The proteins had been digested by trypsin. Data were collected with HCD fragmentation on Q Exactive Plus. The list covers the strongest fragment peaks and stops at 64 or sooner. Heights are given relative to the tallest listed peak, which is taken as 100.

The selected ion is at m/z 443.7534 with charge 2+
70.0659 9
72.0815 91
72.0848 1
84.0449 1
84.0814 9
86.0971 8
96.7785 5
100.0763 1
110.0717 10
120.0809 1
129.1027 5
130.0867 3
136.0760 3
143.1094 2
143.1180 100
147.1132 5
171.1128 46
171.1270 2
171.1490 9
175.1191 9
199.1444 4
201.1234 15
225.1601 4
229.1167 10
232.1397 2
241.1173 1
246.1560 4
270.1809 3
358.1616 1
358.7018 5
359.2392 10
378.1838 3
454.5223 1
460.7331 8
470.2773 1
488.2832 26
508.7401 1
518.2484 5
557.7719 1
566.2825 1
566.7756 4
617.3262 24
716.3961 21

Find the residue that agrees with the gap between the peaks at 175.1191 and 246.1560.
They sit 71.0369 apart, and that matches alanine (A) (residue mass 71.0371).

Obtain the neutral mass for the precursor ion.
Evaluating 2 × (m/z − 1.00728) gives 885.492 Da.

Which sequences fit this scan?
1) AVVEELAR, probability 99%

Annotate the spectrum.
143.1180 [a2], 72.0815 [imm V], 171.1128 [b2], 488.2832 [y4], 617.3262 [y5], 716.3961 [y6], 201.1234 [VE-CO internal], 359.2392 [y3], 229.1167 [VE internal], 171.1490 [VV-CO internal], 175.1191 [y1], 86.0971 [imm L/I], 358.7018 [y6 2+], 246.1560 [y2], 199.1444 [VV internal], 270.1809 [b3], 470.2773 [y4-H2O], 358.1616 [VEE internal], 84.0449 [imm E-H2O]

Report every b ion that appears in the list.
b2 and b3.

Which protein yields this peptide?
Phosphoenolpyruvate synthase (ppsA, P23538, Escherichia coli), residues 656 to 663.

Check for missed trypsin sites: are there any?
Count: 0.

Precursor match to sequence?
m/z calculated: 443.7533. Resulting error: +0.3 ppm.